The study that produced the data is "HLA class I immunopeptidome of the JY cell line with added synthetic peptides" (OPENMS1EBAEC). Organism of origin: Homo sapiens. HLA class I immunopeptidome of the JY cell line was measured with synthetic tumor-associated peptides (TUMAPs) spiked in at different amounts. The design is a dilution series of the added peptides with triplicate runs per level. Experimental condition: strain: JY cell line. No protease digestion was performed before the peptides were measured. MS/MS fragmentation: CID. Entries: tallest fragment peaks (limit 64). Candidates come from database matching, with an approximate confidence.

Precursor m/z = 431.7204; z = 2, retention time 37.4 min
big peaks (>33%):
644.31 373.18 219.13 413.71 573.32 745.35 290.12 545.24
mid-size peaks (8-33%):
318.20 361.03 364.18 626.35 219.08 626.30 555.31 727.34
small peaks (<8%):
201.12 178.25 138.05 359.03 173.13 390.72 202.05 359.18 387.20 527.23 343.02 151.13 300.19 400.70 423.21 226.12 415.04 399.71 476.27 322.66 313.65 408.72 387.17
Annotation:
mz,ion
201.12,y2-18
219.08,b2
219.13,y2
226.12,b3-64
290.12,b3
300.19,y3-18
318.20,y3
387.17,b4
476.27,y5
527.23,b6-18
545.24,b6
555.31,y6-18
573.32,y6
626.30,b7-18
626.35,y7-18
644.31,b7
727.34,b8-18
745.35,b8
Proposed peptide: AM(ox)APGTVTV
Conf.: very strong, 99%
PTMs: oxidation on M2
Formula: C36H63N9O13S
Precursor mass error: -0.4 ppm
Intensity explained: 67%
Bonds covered: 6 of 8
Protein: Zinc finger protein ZFAT (ZFAT, Q9P243)
Precursor neutral mass: 861.426 Da
Residues whose order the peaks leave open: A1-M2, G5-T6